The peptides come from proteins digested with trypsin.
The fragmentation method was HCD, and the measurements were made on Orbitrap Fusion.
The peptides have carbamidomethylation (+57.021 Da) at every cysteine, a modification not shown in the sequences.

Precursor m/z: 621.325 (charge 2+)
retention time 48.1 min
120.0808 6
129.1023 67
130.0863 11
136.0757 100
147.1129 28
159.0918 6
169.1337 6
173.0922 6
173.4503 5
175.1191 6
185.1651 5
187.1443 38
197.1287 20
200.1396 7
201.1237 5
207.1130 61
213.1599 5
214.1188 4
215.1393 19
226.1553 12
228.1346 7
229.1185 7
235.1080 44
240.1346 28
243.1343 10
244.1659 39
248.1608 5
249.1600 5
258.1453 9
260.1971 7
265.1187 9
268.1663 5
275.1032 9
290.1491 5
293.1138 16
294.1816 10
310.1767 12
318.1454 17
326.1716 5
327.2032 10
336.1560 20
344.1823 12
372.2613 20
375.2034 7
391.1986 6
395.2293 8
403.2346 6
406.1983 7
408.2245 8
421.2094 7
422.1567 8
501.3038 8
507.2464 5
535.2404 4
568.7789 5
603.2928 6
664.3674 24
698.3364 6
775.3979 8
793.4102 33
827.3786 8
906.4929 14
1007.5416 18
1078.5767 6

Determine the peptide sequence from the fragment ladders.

The 2+ precursor ion, m/z 621.325, has neutral mass 1240.635 Da.

y series, C-terminal residue first, counted from water plus a proton (19.018):
y1 147.1129: +128.0951 = K
y2 244.1659: +97.0530 = P
y3 372.2613: +128.0954 = K
y4 501.3038: +129.0425 = E
y5 664.3674: +163.0636 = Y
y6 793.4102: +129.0428 = E
y7 906.4929: +113.0827 = L/I
y8 1007.5416: +101.0487 = T
y9 1078.5767: +71.0351 = A
End of the y ladder to MH+: 163.07 = Y

The b series goes from the N-terminus, and its starting value is a proton (1.007):
b2 235.1080: +234.1007 = a gap (could be A + Y, or F + S, or H + P, in either order)
b3 336.1560: +101.0480 = T

The matching peptide is YATLEYEKPK; 1240.634 Da is its calculated mass. The ladders do not distinguish L from I.

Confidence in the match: 0.99
Explained peaks: 129.1023 (y1-H2O) | 130.0863 (y1-NH3) | 136.0757 (immonium Y) | 147.1129 (y1) | 173.0922 (AT internal) | 187.1443 (TL-CO internal) | 197.1287 (TL-H2O internal) | 207.1130 (a2) | 215.1393 (TL internal) | 226.1553 (y2-H2O) | 235.1080 (b2) | 240.1346 (EK-H2O internal) | 243.1343 (LE internal) | 244.1659 (y2) | 258.1453 (EK internal) | 265.1187 (EY-CO internal) | 275.1032 (EY-H2O internal) | 293.1138 (EY internal) | 318.1454 (b3-H2O) | 326.1716 (TLE-H2O internal) | 336.1560 (b3) | 344.1823 (TLE internal) | 372.2613 (y3) | 406.1983 (LEY internal) | 421.2094 (YEK internal) | 422.1567 (EYE internal) | 501.3038 (y4) | 507.2464 (TLEY internal) | 535.2404 (LEYE internal) | 664.3674 (y5) | 775.3979 (y6-H2O) | 793.4102 (y6) | 906.4929 (y7) | 1007.5416 (y8) | 1078.5767 (y9)